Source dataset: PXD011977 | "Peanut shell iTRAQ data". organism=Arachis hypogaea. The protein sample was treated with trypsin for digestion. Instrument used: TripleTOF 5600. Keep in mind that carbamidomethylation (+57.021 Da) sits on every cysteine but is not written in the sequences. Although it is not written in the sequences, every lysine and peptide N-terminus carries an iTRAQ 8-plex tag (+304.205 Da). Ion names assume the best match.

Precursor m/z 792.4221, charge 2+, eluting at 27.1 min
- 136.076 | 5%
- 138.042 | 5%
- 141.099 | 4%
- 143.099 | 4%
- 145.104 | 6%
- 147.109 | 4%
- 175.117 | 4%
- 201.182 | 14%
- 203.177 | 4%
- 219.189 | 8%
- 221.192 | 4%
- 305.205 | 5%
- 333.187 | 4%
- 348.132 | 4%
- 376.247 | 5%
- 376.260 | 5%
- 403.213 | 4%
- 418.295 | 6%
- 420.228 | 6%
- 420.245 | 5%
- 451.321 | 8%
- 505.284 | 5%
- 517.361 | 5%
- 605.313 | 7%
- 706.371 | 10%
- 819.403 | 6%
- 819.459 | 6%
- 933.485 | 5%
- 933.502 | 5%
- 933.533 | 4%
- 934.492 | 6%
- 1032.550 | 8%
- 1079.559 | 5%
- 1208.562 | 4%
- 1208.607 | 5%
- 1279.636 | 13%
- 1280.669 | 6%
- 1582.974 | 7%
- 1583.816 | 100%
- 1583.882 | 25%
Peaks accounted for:
y1: 175.117
y7: 819.403
y9: 1079.559
y10: 1208.607
b1: 376.247
b2: 505.284
First choice: AEFLSTVENNR - 0.90
PTMs: only the fixed ones
Calculated monoisotopic mass: 1582.8258 Da
Precursor mass error: +2.4 ppm
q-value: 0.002
Protein match: Puromycin-sensitive aminopeptidase (Ahy_A03g012627, A0A445DU18)
Location: 805-815
Organism: Arachis hypogaea
Measured neutral mass: 1582.830 Da